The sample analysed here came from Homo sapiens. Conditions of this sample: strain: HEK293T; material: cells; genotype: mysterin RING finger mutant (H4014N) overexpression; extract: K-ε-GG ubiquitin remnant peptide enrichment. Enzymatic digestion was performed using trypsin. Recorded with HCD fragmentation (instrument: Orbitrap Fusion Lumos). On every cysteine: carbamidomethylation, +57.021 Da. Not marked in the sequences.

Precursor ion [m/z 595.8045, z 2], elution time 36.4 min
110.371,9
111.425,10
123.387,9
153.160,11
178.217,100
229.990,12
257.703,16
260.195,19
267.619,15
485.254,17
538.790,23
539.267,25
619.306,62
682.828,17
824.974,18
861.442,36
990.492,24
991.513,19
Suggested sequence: LSEK(gg)SVEER
How sure: 0.99
Modifications: a diglycine remnant of ubiquitin on K4
Share of listed intensity explained: 33%
Bond coverage: 4 of 8
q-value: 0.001
Species: Homo sapiens
Observed mass: 1189.594 Da
Identified fragments:
110.371,9 ?
111.425,10 ?
123.387,9 ?
153.160,11 ?
178.217,100 ?
229.990,12 ?
257.703,16 ?
260.195,19 ?
267.619,15 ?
485.254,17 ?
538.790,23 ?
539.267,25 y8++
619.306,62 y5
682.828,17 ?
824.974,18 ?
861.442,36 y6
990.492,24 y7
991.513,19 ?